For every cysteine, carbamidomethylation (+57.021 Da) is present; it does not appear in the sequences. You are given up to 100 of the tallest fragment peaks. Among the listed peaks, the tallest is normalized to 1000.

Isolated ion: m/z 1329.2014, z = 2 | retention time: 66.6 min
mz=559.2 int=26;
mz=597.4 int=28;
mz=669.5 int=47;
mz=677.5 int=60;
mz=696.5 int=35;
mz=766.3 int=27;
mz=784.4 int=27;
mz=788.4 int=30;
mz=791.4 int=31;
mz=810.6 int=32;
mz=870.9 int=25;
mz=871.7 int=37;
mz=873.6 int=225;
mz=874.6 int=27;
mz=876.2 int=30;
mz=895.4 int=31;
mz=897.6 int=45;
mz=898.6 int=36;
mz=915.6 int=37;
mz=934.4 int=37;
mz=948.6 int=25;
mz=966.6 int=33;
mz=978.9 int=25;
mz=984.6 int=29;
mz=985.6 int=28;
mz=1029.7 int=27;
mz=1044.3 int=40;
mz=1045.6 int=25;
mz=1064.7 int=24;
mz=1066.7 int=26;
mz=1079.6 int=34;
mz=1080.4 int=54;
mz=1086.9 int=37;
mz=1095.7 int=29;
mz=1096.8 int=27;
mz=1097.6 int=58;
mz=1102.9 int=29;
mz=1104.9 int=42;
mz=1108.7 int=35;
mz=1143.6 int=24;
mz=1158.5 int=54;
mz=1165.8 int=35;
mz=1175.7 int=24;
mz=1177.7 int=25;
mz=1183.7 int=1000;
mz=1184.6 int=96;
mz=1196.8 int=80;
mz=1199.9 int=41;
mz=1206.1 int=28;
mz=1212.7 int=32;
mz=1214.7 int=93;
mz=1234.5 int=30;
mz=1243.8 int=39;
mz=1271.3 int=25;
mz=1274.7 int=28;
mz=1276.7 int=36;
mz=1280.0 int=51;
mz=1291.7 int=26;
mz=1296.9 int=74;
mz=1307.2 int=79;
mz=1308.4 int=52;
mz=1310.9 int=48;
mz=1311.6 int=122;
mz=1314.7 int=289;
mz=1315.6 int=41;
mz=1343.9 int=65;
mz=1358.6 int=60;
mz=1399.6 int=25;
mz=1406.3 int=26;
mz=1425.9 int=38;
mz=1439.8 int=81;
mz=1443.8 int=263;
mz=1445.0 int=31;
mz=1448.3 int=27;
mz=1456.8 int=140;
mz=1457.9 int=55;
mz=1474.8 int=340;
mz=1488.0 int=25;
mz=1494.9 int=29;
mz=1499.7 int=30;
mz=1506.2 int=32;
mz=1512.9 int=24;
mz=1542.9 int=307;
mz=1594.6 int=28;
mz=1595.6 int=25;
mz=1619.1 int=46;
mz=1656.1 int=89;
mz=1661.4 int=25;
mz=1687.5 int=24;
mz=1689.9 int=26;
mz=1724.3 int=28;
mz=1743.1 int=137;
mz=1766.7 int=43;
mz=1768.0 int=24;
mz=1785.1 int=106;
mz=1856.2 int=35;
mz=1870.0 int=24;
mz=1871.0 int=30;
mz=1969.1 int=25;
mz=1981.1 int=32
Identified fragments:
677.5: y7
873.6: y9
1029.7: y11
1086.9: y12
1183.7: y13
1314.7: y14
1443.8: y15
1542.9: y16
1656.1: y17
1743.1: y18
1856.2: y19
1969.1: y20
915.6: b9
1214.7: b12
1343.9: b13
1474.8: b14
1785.1: b18
1981.1: b20
1165.8: y13-H2O
1425.9: y15-H2O
784.4: b8-H2O
897.6: b9-H2O
984.6: b10-H2O
1097.6: b11-H2O
1196.8: b12-H2O
1456.8: b14-H2O
1768.0: b18-NH3
874.6: y9 isotope
1184.6: y13 isotope
1315.6: y14 isotope
Ranked matches: {"ALNGMDSLLSIVQ[Deamidated]MPGGVPVATTSIGK": "90%"}
Modified residues: deamidation on Q13; Formula: C115H197N29O38S2; Calculated mass: 2656.3816 Da; Error: +2.5 ppm; Bond coverage: 12 of 26; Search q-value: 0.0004; Source protein: N5-carboxyaminoimidazole ribonucleotide mutase (purE, P12044); Location: 92-118; Species: Bacillus subtilis; Observed mass: 2656.388 Da

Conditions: The analysed material came from Bacillus subtilis subsp. subtilis str. 168. The enzyme used for digestion was trypsin. Note that fragmentation was by CID. Fragment tolerance: 0.5 m/z.